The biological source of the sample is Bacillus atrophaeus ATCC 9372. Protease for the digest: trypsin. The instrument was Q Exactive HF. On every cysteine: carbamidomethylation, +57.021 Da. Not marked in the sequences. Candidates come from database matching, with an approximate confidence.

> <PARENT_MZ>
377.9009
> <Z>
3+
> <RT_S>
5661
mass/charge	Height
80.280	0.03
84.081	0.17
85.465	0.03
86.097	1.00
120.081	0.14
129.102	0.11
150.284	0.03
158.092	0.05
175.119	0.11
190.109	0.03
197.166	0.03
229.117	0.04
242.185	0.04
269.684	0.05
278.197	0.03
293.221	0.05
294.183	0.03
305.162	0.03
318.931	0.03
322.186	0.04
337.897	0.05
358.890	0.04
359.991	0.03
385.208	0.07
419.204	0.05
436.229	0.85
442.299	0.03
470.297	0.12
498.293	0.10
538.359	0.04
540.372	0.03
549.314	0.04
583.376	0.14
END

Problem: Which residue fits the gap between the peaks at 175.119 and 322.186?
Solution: A residue mass of 147.068, that of phenylalanine (F), matches the observed gap of 147.067.

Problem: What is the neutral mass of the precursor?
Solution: Mass (neutral) 1130.681 Da, computed as (m/z − 1.00728) × 3.

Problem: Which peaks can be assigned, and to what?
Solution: 175.119 y1, 322.186 y2, 190.109 y3^2+, 436.229 y4, 549.314 y5, 242.185 b2, 470.297 b4, 583.376 b5, 158.092 y1-17, 305.162 y2-17, 419.204 y4-17, 442.299 a4, 229.117 int ID, 84.081 imm. K-17, 86.097 imm. L/I, 120.081 imm. F

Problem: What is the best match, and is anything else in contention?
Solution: LKIDLIGGFR
Reliability: 99%
Other candidates: none close

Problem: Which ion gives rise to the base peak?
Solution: The identity of the m/z 86.097 peak is imm. L/I: the immonium ion of leucine or isoleucine.

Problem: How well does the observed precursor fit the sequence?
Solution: The calculated m/z comes out at 377.9010, for an error of -0.3 ppm.

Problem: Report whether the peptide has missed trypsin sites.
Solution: Missed after K2; count 1.

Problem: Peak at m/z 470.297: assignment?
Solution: m/z 470.297 is identified as b4, representing the first 4 residues (LKID), charge 1+.